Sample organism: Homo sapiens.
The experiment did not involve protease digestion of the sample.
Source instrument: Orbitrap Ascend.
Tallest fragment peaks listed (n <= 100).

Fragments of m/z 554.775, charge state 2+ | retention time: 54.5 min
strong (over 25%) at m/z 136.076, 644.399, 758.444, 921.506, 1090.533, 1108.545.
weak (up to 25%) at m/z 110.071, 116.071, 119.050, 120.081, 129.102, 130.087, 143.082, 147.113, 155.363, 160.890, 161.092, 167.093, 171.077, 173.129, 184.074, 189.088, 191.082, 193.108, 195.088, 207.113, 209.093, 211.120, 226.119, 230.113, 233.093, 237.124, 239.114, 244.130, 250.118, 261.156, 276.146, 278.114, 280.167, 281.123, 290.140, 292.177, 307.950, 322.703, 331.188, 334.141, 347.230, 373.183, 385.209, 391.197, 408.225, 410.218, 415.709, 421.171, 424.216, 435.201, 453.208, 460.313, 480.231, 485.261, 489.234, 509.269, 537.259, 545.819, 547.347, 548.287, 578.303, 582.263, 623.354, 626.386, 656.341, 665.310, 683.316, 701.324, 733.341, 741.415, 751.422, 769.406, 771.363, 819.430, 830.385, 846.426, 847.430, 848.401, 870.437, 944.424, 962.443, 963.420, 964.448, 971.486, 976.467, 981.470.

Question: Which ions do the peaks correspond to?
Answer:
- 147.113: y1
- 261.156: y2
- 408.225: y3
- 509.269: y4
- 656.341: y5
- 771.363: y6
- 870.437: y7
- 971.486: y8
- 239.114: b2
- 453.208: b4
- 701.324: b6
- 848.401: b7
- 962.443: b8
- 129.102: y1-H2O
- 130.087: y1-NH3
- 244.130: y2-NH3
- 391.197: y3-NH3
- 435.201: b4-H2O
- 582.263: b5-H2O
- 683.316: b6-H2O
- 830.385: b7-H2O
- 944.424: b8-H2O
- 211.120: a2
- 1108.545: prec
- 110.071: immonium H
- 120.081: immonium F

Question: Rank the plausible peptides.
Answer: HTVDFTFNK
Match confidence: near certain, 99%

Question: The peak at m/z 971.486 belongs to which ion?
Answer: That peak, m/z 971.486, is y8: the last 8 residues (TVDFTFNK), charge 1+.

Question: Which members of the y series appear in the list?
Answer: y1, y2, y3, y4, y5, y6, y7 and y8.